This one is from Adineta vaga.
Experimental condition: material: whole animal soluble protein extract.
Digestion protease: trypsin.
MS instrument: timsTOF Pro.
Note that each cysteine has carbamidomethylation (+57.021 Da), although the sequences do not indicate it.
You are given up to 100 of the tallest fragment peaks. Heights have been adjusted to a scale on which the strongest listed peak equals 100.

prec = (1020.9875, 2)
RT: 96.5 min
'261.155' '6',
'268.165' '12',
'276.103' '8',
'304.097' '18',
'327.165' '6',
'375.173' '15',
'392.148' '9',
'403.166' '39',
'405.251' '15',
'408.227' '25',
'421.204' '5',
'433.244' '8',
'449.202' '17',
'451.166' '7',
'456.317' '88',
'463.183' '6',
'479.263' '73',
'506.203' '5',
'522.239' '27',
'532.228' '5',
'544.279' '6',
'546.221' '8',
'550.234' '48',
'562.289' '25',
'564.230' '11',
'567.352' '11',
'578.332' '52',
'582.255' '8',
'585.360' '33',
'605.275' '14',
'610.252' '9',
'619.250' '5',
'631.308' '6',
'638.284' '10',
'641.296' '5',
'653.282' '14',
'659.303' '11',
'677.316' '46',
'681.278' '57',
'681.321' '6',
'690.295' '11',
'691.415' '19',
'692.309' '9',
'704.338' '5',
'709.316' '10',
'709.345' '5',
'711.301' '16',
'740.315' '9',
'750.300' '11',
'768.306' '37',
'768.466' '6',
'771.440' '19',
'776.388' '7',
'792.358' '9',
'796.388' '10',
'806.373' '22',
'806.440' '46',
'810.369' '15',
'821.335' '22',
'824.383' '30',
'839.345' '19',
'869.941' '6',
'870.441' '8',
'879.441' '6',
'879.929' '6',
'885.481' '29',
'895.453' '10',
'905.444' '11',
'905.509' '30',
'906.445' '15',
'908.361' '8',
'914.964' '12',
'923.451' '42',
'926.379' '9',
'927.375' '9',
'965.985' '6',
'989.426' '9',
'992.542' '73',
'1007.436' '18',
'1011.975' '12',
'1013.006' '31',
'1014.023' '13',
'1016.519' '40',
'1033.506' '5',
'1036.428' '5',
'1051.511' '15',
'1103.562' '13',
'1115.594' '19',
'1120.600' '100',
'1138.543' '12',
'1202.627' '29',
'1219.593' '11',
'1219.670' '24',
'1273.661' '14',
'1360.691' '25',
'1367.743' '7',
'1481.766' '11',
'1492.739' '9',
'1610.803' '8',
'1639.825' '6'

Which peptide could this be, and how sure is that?
N[+0.9840]GMVFMSASVMNWEPIVK
Assignment confidence: 0.99

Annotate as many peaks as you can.
456.317	y4
681.278	b6
550.234	b5
1016.519	y8
403.166	b4
768.306	b7
585.360	y5
885.481	y7
1202.627	y10
522.239	a5
1360.691	y12
821.335	b8-H2O
771.440	y6
839.345	b8
1115.594	y9
1007.436	b10-H2O
304.097	b3
375.173	a4
653.282	a6
1273.661	y11
1011.975	prec-H2O++
750.300	b7-H2O
567.352	y5-H2O
740.315	a7
927.375	b9 iso1
926.379	b9
908.361	b9-H2O
276.103	a3
532.228	b5-H2O

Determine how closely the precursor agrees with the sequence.
Calculated m/z: 1020.9832; error: +4.2 ppm.

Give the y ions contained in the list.
y4, y5, y6, y7, y8, y9, y10, y11 and y12.